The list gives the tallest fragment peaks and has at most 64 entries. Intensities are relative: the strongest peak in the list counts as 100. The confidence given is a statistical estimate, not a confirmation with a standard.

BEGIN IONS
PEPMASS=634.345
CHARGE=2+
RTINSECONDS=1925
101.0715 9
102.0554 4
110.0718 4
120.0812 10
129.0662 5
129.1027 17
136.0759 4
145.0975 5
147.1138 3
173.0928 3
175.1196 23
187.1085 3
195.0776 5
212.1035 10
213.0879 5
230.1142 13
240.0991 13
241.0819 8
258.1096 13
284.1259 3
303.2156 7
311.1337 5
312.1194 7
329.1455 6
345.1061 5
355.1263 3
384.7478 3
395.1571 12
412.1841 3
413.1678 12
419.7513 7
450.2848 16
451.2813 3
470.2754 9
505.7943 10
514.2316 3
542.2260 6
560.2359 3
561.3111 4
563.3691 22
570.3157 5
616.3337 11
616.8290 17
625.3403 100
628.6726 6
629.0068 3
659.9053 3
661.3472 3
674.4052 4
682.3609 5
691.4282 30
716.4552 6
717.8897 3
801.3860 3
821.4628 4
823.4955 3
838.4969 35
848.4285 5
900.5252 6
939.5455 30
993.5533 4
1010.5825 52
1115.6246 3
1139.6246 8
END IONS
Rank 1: QEATFQLFKR
Confidence: very strong
Other contenders: none close
Calculated monoisotopic mass: 1266.6721 Da
Intensity explained: 74%
Cleavages seen: 9 of 9
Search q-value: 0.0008
Precursor neutral mass: 1266.675 Da
Termini: one end was not made by the enzyme
Annotated peaks: a1 = 101.0715; E immonium = 102.0554; F immonium = 120.0812; internal-AT-CO = 145.0975; internal-AT = 173.0928; y1 = 175.1196; a2 = 230.1142; b2-H2O = 240.0991; b2-NH3 = 241.0819; b2 = 258.1096; y2 = 303.2156; b3-H2O = 311.1337; b3-NH3 = 312.1194; b3 = 329.1455; b4-H2O = 412.1841; b4-NH3 = 413.1678; y6 2+ = 419.7513; y3 = 450.2848; y7 2+ = 470.2754; y8 2+ = 505.7943; b5-NH3 = 560.2359; y9-H2O 2+ = 561.3111; y4 = 563.3691; y9 2+ = 570.3157; parent-H2O 2+ = 625.3403; y5-NH3 = 674.4052; y5 = 691.4282; b7-NH3 = 801.3860; y6-NH3 = 821.4628; y6 = 838.4969; y7 = 939.5455; y8-NH3 = 993.5533; y8 = 1010.5825; y9 = 1139.6246

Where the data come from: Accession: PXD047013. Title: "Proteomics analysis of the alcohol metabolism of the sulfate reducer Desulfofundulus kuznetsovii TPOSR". Sample organism: Desulfofundulus sp. TPOSR. Proteins were proteolysed with trypsin. Spectra were recorded on Orbitrap Exploris 480 using HCD fragmentation.